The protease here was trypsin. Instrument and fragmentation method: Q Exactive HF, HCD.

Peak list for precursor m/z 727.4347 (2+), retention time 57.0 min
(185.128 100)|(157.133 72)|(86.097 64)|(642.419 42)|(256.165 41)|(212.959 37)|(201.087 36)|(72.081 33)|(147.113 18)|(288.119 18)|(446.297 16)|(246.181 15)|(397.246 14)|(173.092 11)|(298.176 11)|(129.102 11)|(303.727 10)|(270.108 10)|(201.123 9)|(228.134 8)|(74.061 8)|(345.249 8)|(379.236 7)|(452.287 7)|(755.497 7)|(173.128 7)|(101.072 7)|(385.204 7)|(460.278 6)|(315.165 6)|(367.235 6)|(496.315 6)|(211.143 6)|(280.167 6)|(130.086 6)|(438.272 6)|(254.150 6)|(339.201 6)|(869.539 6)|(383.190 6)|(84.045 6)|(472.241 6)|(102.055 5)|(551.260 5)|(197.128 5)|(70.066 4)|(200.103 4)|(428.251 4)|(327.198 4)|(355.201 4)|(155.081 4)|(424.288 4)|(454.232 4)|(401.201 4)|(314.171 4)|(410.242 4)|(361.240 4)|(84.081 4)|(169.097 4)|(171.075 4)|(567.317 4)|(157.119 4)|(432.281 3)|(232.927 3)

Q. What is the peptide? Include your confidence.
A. {"ALAESLNLPVTVVK": "99%"}

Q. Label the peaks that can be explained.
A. 185.128 = b2, 157.133 = a2, 86.097 = imm L/I, 642.419 = y6, 256.165 = b3, 201.087 = AE internal, 72.081 = imm V, 147.113 = y1, 288.119 = AES internal, 446.297 = y4, 246.181 = y2, 397.246 = PVTV internal, 173.092 = AE-CO internal, 298.176 = PVT internal, 129.102 = y1-H2O, 270.108 = AES-H2O internal, 201.123 = SL internal, 228.134 = LN internal, 74.061 = imm T, 345.249 = y3, 755.497 = y7, 173.128 = SL-CO internal, 385.204 = b4, 315.165 = SLN internal, 496.315 = PVTVV internal, 211.143 = LP internal, 280.167 = PVT-H2O internal, 130.086 = y1-NH3, 438.272 = LNLP internal, 869.539 = y8, 84.045 = imm E-H2O, 472.241 = b5, 102.055 = imm E, 197.128 = PV internal, 70.066 = imm P, 428.251 = SLNL internal, 454.232 = b5-H2O, 401.201 = LAES internal, 314.171 = LAE internal, 84.081 = imm K-NH3, 567.317 = b6-H2O